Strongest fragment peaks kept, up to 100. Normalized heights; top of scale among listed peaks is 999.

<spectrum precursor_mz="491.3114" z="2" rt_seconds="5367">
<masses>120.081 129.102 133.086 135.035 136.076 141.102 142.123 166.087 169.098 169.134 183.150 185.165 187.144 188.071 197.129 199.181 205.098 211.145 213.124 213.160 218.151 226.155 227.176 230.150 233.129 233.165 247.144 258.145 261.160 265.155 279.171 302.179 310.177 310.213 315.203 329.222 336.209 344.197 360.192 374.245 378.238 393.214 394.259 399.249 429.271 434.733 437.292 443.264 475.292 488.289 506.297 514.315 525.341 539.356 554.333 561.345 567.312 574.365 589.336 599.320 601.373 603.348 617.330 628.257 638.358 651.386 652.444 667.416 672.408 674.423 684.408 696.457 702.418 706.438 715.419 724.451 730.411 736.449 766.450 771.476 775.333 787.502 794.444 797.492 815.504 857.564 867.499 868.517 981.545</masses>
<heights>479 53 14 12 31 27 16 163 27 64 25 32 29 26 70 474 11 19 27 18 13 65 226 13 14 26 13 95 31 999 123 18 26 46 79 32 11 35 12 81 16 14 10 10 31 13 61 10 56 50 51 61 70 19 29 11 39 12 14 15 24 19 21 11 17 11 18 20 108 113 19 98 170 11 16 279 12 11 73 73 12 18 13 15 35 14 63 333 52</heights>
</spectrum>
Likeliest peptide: IPVFPLPKA (99%)
PTMs: none
Molecular formula: C50H80N10O10
Theoretical neutral mass: 980.6059 Da
Residues the ladder does not order: K8-A9
Peak annotations: Imm-F = 120.081, y8 = 868.517, y6 = 672.408, y3 = 315.203, y7 = 771.476, y5 = 525.341, b3 = 310.213, internal-PVF = 344.197, b5 = 554.333, a2 = 183.150, b6 = 667.416, b2 = 211.145, y2 = 218.151, internal-PVFPLP = 651.386

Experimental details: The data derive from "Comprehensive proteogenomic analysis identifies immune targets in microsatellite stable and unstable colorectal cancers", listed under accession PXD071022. The material is from Homo sapiens. Digestion enzyme: none used. Acquired on Orbitrap Ascend.